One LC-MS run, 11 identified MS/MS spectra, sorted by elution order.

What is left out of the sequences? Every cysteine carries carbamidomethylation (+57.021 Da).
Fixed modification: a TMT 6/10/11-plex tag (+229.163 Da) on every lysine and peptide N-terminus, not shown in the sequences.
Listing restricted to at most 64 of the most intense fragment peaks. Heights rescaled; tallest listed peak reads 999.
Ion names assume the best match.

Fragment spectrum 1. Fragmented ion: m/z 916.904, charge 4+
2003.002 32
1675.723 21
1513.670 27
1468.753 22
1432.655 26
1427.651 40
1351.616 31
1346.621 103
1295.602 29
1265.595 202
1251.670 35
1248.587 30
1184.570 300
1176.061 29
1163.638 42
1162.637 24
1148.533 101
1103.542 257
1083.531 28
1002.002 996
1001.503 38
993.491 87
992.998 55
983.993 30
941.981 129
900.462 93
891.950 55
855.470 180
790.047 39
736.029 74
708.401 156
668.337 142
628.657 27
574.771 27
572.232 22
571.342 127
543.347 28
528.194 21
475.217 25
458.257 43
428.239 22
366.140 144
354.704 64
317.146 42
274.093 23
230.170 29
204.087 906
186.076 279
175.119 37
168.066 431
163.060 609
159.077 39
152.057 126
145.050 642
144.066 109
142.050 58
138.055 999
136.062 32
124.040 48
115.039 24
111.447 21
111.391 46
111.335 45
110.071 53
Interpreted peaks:
y1 +R	175.12
b2 +NN	458.26
b3 +I	571.34
b4 +H	708.40
b4^2+	354.70
b5 +F	855.47
b5^2+	428.24
a3	543.35
HexNAc fragment oxonium	138.06
HexNAc fragment oxonium	144.07
HexNAc-2H2O oxonium	168.07
HexNAc-H2O oxonium	186.08
HexNAc oxonium	204.09
HexHexNAc oxonium	366.14
Hex2HexNAc oxonium	528.19
Y1^3+	668.34
Y2^3+	736.03
Y3^3+	790.05
Y0^2+	900.46
Y1^2+	1002.00
Y2^2+	1103.54
Y3^2+	1184.57
Y4^2+	1265.60
Y5^2+	1346.62
Y1	2003.00
immonium H	110.07
tag ion	230.17
Call: NNIHFPGHNYTTR with an N-glycan of about 1865 Da, composition not settled 90%
Observed mass: 3663.587 Da

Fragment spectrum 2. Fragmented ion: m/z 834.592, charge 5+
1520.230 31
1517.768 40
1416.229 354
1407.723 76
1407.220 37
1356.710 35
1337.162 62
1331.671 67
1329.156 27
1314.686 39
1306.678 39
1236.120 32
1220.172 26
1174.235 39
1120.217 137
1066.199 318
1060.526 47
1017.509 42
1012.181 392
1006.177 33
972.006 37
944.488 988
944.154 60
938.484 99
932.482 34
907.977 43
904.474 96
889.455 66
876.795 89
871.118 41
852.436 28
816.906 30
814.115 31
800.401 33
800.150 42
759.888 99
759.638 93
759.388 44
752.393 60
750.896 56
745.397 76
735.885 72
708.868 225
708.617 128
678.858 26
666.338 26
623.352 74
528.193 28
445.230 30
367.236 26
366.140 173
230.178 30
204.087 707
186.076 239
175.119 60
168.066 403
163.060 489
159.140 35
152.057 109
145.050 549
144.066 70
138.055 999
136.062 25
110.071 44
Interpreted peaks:
y1 +R	175.12
y5	623.35
y6 +E	752.39
y7 +H	889.46
y7^2+	445.23
y8 +Q	1017.51
y11 +NSI	1331.67
y11^2+	666.34
y14-NH3^2+	944.49
HexNAc fragment oxonium	138.06
HexNAc fragment oxonium	144.07
HexNAc-2H2O oxonium	168.07
HexNAc-H2O oxonium	186.08
HexNAc oxonium	204.09
HexHexNAc oxonium	366.14
Hex2HexNAc oxonium	528.19
Y1^4+	708.62
Y2^4+	759.39
Y0^3+	876.80
Y2^3+	1012.18
Y3^3+	1066.20
Y4^3+	1120.22
Y5^3+	1174.24
Y0^2+	1314.69
Y1^2+	1416.23
Y2^2+	1517.77
immonium H	110.07
Y1^4+ isotope	708.87
Y2^4+ isotope	759.64
Y2^4+ 2nd isotope	759.89
Call: HENNTKDNSIQHEFSLTR plus an N-glycan near 1541 Da; its composition is open 90%
Observed mass: 4167.924 Da

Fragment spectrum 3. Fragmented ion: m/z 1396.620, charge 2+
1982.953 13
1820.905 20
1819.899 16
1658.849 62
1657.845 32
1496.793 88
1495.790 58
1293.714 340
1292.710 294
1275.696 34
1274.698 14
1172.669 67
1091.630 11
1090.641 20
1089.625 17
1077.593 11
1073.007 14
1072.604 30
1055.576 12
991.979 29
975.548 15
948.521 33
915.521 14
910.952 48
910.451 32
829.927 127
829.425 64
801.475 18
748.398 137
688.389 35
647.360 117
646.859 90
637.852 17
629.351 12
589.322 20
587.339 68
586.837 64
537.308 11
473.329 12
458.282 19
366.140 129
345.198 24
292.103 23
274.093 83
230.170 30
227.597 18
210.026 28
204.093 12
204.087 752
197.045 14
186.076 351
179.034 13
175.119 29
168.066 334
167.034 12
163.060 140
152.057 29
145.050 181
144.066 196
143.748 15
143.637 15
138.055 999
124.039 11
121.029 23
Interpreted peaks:
y1 +R	175.12
b1 +D	345.20
b2 +L	458.28
b3 +M	589.32
b4 +V	688.39
b5 +I	801.48
b6 +N	915.52
HexNAc fragment oxonium	138.06
HexNAc fragment oxonium	144.07
HexNAc-2H2O oxonium	168.07
HexNAc-H2O oxonium	186.08
HexNAc oxonium	204.09
HexHexNAc oxonium	366.14
Y1^2+	646.86
Y2^2+	748.40
Y3^2+	829.43
Y4^2+	910.45
Y0	1089.63
Y1	1292.71
Y2	1495.79
Y3	1657.85
Y4	1819.90
tag ion	230.17
Y1^2+ isotope	647.36
Y3^2+ isotope	829.93
Y4^2+ isotope	910.95
Y1 isotope	1293.71
Y2 isotope	1496.79
Y3 isotope	1658.85
Y4 isotope	1820.91
Call: DLMVINR with an N-glycan of about 1703 Da, composition not settled 90%
Observed mass: 2791.225 Da

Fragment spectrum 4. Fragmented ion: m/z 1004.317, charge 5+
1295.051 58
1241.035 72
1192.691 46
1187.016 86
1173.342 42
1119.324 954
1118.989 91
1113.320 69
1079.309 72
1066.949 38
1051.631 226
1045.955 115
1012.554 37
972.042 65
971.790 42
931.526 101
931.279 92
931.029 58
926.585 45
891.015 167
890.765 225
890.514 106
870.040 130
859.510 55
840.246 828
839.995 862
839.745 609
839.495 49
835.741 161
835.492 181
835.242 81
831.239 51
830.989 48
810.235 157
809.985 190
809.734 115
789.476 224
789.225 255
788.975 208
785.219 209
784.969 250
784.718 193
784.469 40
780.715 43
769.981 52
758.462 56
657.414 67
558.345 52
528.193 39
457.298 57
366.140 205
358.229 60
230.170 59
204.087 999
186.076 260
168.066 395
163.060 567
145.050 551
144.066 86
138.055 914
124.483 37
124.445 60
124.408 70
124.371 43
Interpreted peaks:
y9^2+	769.98
y11^2+ +SI	870.04
y12^2+ +I	926.59
b1 +Q	358.23
b2 +V	457.30
b3 +T	558.35
b4 +V	657.41
b5 +T	758.46
b6 +T	859.51
HexNAc fragment oxonium	138.06
HexNAc fragment oxonium	144.07
HexNAc-2H2O oxonium	168.07
HexNAc-H2O oxonium	186.08
HexNAc oxonium	204.09
HexHexNAc oxonium	366.14
Hex2HexNAc oxonium	528.19
Y0^4+	788.98
Y1^4+	839.75
Y2^4+	890.51
Y3^4+	931.03
Y0^3+	1051.63
Y1^3+	1119.32
Y2^3+	1187.02
Y3^3+	1241.04
Y4^3+	1295.05
tag ion	230.17
Y0^4+ isotope	789.23
Y0^4+ 2nd isotope	789.48
Y1^4+ isotope	840.00
Y1^4+ 2nd isotope	840.25
Y2^4+ isotope	890.77
Y2^4+ 2nd isotope	891.02
Y3^4+ isotope	931.28
Y3^4+ 2nd isotope	931.53
Call: QVTVTTLNTNISIHKNEIGKVR plus an N-glycan near 1865 Da; its composition is open 90%
Observed mass: 5016.549 Da

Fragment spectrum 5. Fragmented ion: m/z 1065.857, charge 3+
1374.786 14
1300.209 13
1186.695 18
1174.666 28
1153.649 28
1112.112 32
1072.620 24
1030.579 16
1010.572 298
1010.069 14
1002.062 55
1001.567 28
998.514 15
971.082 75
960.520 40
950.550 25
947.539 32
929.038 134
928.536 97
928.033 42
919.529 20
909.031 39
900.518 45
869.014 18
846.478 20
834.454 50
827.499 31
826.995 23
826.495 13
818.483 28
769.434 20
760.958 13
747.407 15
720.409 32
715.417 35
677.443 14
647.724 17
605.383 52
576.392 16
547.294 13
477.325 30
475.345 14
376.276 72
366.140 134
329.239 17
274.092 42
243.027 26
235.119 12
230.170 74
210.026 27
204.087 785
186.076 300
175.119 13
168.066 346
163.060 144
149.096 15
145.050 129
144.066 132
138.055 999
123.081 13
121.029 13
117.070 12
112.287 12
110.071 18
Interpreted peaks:
y1 +K	376.28
y2 +T	477.33
y3 +Q	605.38
y4 +D	720.41
y5 +N	834.45
y6 +L	947.54
y8 +NI	1174.67
y10 +TV	1374.79
HexNAc fragment oxonium	138.06
HexNAc fragment oxonium	144.07
HexNAc-2H2O oxonium	168.07
HexNAc-H2O oxonium	186.08
HexNAc oxonium	204.09
HexHexNAc oxonium	366.14
Y0^2+	909.03
Y1^2+	1010.57
Y2^2+	1112.11
tag ion	230.17
Call: NVTVNILNDQTK plus an N-glycan near 1379 Da; its composition is open 90%
Observed mass: 3194.549 Da

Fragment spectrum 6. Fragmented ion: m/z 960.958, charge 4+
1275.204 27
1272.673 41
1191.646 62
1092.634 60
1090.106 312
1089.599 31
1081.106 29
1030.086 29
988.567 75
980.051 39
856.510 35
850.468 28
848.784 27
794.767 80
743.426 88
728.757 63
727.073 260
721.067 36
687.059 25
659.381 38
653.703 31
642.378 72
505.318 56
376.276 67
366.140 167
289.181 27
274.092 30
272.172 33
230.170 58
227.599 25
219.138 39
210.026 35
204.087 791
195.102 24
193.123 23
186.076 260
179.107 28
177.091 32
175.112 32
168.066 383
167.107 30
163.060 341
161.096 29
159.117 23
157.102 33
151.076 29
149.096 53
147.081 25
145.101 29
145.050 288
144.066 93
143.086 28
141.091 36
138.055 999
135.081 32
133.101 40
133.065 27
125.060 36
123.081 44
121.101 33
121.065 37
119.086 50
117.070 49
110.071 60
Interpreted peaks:
y1 +K	376.28
y2 +E	505.32
y3 +H	642.38
y4 +T	743.43
y5 +L	856.51
HexNAc fragment oxonium	138.06
HexNAc fragment oxonium	144.07
HexNAc-2H2O oxonium	168.07
HexNAc-H2O oxonium	186.08
HexNAc oxonium	204.09
HexHexNAc oxonium	366.14
Y1^3+	727.07
Y2^3+	794.77
Y3^3+	848.78
Y0^2+	988.57
Y1^2+	1090.11
Y2^2+	1191.65
Y3^2+	1272.67
immonium H	110.07
tag ion	230.17
Call: FSVNQTTLLTHEK with an N-glycan of about 1865 Da, composition not settled 90%
Observed mass: 3839.803 Da

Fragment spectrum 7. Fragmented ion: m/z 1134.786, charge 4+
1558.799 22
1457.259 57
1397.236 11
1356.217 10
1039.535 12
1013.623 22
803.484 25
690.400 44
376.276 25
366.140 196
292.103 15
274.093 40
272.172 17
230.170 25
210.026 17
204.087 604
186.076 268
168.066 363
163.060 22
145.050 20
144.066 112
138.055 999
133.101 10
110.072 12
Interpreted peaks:
y1 +K	376.28
y4 +GQE	690.40
y5 +L	803.48
y7 +PI	1013.62
b17^2+	1039.54
HexNAc fragment oxonium	138.06
HexNAc fragment oxonium	144.07
HexNAc-2H2O oxonium	168.07
HexNAc-H2O oxonium	186.08
HexNAc oxonium	204.09
HexHexNAc oxonium	366.14
Y1^2+	1457.26
Y2^2+	1558.80
tag ion	230.17
Call: DSSVRNVTCSTFNPILGQEK with an N-glycan of about 1826 Da, composition not settled 90%
Observed mass: 4535.115 Da

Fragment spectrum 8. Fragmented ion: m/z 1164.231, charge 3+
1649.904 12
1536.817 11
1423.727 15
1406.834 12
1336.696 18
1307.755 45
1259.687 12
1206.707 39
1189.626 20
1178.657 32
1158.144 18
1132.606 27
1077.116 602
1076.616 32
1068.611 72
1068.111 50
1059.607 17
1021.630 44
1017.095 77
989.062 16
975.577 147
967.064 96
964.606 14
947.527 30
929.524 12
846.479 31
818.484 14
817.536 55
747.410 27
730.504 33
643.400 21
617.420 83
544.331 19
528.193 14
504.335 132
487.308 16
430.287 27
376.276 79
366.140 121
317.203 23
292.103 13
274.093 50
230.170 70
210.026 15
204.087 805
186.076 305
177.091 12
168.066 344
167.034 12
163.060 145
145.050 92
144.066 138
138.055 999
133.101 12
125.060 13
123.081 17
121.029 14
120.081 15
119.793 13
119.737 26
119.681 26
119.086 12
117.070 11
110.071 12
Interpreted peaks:
y1 +K	376.28
y2 +Q	504.34
y3 +I	617.42
y4 +L	730.50
y5 +S	817.54
y6 +F	964.61
y7 +G	1021.63
y9 +GQ	1206.71
y10 +T	1307.76
y11 +V	1406.83
b1 +S	317.20
b2 +I	430.29
b3 +N	544.33
b4 +V	643.40
b7 +TGQ	929.52
y2-NH3	487.31
HexNAc fragment oxonium	138.06
HexNAc fragment oxonium	144.07
HexNAc-2H2O oxonium	168.07
HexNAc-H2O oxonium	186.08
HexNAc oxonium	204.09
HexHexNAc oxonium	366.14
Hex2HexNAc oxonium	528.19
Y0^2+	975.58
Y1^2+	1077.12
Y2^2+	1178.66
Y3^2+	1259.69
immonium F	120.08
tag ion	230.17
Call: SINVTGQGFSLIQK carrying about 1541 Da of N-glycan of unsettled composition 90%
Observed mass: 3489.671 Da

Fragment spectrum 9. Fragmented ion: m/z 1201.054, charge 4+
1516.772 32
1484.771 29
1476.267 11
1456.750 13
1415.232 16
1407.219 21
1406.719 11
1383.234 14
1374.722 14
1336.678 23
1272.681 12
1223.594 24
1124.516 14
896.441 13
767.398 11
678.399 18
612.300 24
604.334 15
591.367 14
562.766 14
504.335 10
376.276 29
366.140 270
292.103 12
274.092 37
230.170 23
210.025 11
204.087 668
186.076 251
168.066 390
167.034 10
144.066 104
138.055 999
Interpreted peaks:
y1 +K	376.28
y2 +Q	504.34
y3 +S	591.37
y4 +S	678.40
b3 +NIM(+15.99)	604.33
b4 +Y	767.40
b5 +E	896.44
b7 +NN	1124.52
b8 +V	1223.59
b9 +I	1336.68
y10-H2O	1374.72
b9-CH4SO	1272.68
HexNAc fragment oxonium	138.06
HexNAc fragment oxonium	144.07
HexNAc-2H2O oxonium	168.07
HexNAc-H2O oxonium	186.08
HexNAc oxonium	204.09
HexHexNAc oxonium	366.14
Y0^2+	1415.23
Y1^2+	1516.77
tag ion	230.17
Call: NIM(+15.99)YENNVITIDLMQNSSQK, glycosylated (about 1972 Da of glycan, composition uncertain) 90%
Observed mass: 4800.187 Da

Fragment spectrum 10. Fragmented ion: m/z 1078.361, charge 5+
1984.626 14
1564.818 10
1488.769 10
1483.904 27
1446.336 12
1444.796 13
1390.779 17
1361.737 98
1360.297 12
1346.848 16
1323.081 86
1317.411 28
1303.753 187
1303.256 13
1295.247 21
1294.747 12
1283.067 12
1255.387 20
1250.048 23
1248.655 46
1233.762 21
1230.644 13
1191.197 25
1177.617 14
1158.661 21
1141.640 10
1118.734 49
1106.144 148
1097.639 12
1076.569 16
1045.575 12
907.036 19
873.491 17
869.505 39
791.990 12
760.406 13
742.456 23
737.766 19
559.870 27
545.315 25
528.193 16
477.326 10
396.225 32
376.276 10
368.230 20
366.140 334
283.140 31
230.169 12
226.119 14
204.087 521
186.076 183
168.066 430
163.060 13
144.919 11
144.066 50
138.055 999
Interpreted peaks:
y1 +K	376.28
y2 +T	477.33
y6	1118.73
y6^2+	559.87
y7 +D	1233.76
y8 +L	1346.85
y9 +H	1483.90
y9^2+	742.46
y10^2+ +V	791.99
y12^2+ +TE	907.04
y16^2+	1106.14
y16^3+	737.77
y18^2+ +GL	1191.20
y20^2+ +PQ	1303.75
y20^3+	869.51
y21^2+ +I	1360.30
y23^2+ +TA	1446.34
b3 +ISD	545.32
b5 +TN	760.41
b6 +I	873.49
b8 +TA	1045.58
b9 +I	1158.66
y16-NH3^2+	1097.64
y20-H2O^2+	1294.75
y20-NH3^2+	1295.25
b9-NH3	1141.64
HexNAc fragment oxonium	138.06
HexNAc fragment oxonium	144.07
HexNAc-2H2O oxonium	168.07
HexNAc-H2O oxonium	186.08
HexNAc oxonium	204.09
HexHexNAc oxonium	366.14
Hex2HexNAc oxonium	528.19
Y0^3+	1255.39
Y1^3+	1323.08
Y2^3+	1390.78
Y3^3+	1444.80
internal PQ	226.12
internal PQG	283.14
internal IPQG	396.23
tag ion	230.17
Call: ISDTNITAIPQGLPTSLTEVHLDGNKITK, glycosylated (about 1623 Da of glycan, composition uncertain), taking the precursor as the M+1 isotope peak 90%
Observed mass: 5386.769 Da

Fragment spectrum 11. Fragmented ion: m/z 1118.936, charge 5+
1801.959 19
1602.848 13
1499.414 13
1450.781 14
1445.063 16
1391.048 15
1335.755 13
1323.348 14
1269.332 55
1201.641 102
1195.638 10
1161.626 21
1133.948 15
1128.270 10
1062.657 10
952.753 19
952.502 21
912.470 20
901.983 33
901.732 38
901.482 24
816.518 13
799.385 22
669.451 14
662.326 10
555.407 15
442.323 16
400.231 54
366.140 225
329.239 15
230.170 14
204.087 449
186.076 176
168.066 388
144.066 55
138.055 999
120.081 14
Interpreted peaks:
y3 +QPR	400.23
y5 +FD	662.33
y6 +H	799.39
y7 +I	912.47
b1 +V	329.24
b2 +L	442.32
b3 +I	555.41
b4 +N	669.45
b5 +F	816.52
b7 +FV	1062.66
b10 +GTD	1335.76
b11 +D	1450.78
HexNAc fragment oxonium	138.06
HexNAc fragment oxonium	144.07
HexNAc-2H2O oxonium	168.07
HexNAc-H2O oxonium	186.08
HexNAc oxonium	204.09
HexHexNAc oxonium	366.14
Y1^4+	901.48
Y0^3+	1133.95
Y1^3+	1201.64
Y2^3+	1269.33
Y3^3+	1323.35
Y1^2+	1801.96
immonium F	120.08
tag ion	230.17
Y1^4+ isotope	901.73
Y1^4+ 2nd isotope	901.98
Call: VLINFFVGTDDKN(+2190.79)STQHIIHFDQPR 90%
PTMs: an N-glycan of composition HexNAc6Hex6 on N13
Calculated mass: 5589.6073 Da
Backbone bonds with an ion: 12 of 24
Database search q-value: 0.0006
Observed mass: 5589.644 Da

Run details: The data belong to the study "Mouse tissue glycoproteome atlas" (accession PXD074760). Derived from Mus musculus. RIPA lysis, acetone precipitation, reduction/alkylation, trypsin digestion, TMT11plex labelling per tissue (5 male, 5 female, pooled reference), ZIC-HILIC glycopeptide enrichment; nanoLC on Aurora column, Orbitrap Exploris 240, positive DDA, stepped HCD for glycopeptides. The sample: strain: C57BL/6N; material: small intestine; extract: glycopeptide enriched (ZIC-HILIC); sex: 5 male and 5 female mice plus pooled reference in one TMT set. The protein sample was treated with trypsin for digestion. MS/MS on Orbitrap Exploris 240, fragmentation by HCD.